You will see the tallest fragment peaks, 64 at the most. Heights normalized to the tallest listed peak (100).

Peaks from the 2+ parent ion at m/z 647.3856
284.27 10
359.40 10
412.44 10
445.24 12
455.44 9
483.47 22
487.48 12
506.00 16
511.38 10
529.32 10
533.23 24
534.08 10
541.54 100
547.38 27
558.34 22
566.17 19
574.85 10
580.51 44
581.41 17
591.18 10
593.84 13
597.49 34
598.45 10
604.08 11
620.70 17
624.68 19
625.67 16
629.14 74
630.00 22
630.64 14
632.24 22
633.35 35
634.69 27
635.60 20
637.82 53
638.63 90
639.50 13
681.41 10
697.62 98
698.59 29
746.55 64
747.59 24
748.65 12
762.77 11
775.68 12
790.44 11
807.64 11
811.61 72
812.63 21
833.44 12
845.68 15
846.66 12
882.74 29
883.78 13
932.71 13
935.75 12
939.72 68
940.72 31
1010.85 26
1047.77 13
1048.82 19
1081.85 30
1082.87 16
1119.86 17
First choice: LVAAGANPIQIAR [0.99]
Mods: none; Molecular formula: C57H100N18O16; Error: +0.1 ppm; Backbone bonds with an ion: 11 of 12; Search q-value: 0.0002; Measured neutral mass: 1292.757 Da; Stretches of unproven order: P8-I9
Fragment ions:
y3 359.40
y4 487.48
y6 697.62
y7 811.61
y8 882.74
y9 939.72
y10 1010.85
y10^2 506.00
y11 1081.85
y11^2 541.54
y12^2 591.18
b3 284.27
b5 412.44
b6 483.47
b7 597.49
b9 807.64
b10 935.75
b11 1048.82
b12 1119.86
b7-17 580.51
prec-18^2 638.63
b7-17 isotope 581.41
b7 isotope 598.45
y6 isotope 698.59
y7 isotope 812.63
y8 isotope 883.78
y9 isotope 940.72
y11 isotope 1082.87

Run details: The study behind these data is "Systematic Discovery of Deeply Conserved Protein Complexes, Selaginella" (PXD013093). Organism(s): Selaginella moellendorffii. Sample details: run type: fraction series; material: green tissue; extract: native protein extract, size exclusion chromatography; fraction: SEC fraction 04. Proteolysis: trypsin. The instrument used was Orbitrap Fusion Lumos. Fragment tolerance: 0.5 m/z.